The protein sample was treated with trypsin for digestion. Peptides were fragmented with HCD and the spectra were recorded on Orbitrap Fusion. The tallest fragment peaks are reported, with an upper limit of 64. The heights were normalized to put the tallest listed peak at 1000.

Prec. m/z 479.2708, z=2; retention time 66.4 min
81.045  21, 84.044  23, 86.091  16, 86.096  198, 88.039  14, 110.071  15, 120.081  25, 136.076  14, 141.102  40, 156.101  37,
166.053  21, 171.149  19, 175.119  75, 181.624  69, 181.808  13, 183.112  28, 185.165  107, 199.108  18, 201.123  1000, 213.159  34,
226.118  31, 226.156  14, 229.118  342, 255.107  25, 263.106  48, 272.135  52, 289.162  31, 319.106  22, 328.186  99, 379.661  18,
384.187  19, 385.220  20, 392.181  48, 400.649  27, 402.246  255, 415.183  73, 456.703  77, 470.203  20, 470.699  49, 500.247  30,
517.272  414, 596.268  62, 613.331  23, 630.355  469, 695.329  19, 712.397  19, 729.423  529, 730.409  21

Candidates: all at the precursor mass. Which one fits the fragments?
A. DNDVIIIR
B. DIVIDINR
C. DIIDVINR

B (DIVIDINR). Matching the b and y ions to the spectrum gives 1 for A, 8 for B and 5 for C.

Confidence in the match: almost certain, 99%
Fragment ions:
ion	m/z
y1	175.119
y2	289.162
y3	402.246
y4	517.272
y5	630.355
y6	729.423
b2	229.118
b3	328.186
y2-NH3	272.135
y3-NH3	385.220
y4-NH3	500.247
y5-NH3	613.331
y6-NH3	712.397
a1	88.039
a2	201.123
int IV-CO	185.165
int IV	213.159
imm. L/I	86.096